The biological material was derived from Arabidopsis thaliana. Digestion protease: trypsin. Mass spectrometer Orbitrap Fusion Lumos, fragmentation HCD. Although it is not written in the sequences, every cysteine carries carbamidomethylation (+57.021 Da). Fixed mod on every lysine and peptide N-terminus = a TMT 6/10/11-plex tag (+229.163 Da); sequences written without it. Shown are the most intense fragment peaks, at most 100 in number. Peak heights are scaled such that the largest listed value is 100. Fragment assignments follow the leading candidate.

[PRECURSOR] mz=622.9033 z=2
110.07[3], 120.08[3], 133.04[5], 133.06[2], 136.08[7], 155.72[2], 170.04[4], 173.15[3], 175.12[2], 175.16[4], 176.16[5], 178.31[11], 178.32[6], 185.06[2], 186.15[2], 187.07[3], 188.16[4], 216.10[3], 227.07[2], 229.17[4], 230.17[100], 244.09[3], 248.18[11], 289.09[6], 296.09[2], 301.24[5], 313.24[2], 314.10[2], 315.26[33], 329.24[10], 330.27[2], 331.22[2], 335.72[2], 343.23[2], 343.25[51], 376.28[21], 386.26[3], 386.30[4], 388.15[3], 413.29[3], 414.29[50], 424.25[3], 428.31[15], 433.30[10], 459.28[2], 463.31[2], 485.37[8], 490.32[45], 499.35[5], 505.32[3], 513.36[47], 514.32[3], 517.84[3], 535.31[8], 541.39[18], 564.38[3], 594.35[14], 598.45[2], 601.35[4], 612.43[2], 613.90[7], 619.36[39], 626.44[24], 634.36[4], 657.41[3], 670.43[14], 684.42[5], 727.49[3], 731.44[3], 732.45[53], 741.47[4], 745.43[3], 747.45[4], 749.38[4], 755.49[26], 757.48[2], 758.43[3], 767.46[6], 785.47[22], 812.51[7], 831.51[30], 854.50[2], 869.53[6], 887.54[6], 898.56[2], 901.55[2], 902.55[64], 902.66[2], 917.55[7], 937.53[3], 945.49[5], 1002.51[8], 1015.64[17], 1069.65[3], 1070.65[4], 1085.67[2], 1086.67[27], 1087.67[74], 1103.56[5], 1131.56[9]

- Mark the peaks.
  int(EG) 187.07
cleaved tag 230.17
int(EGG) 244.09
a1 315.26
b1 343.25
y1 376.28
a2 386.30
b2 414.29
y2 433.30
a3 485.37
y3 490.32
b3 513.36
a4 598.45
y4-H2O 601.35
prec-H2O²⁺ 613.90
y4 619.36
b4 626.44
a5 727.49
y5 732.45
b5 755.49
b6 812.51
y6 831.51
b7 869.53
y7 902.55

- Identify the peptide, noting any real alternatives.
  IAVLEGGK
Confidence: confident, 99%

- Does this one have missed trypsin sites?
  Zero.

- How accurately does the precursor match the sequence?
  Theoretical m/z = 622.9026, thus error = +1.2 ppm.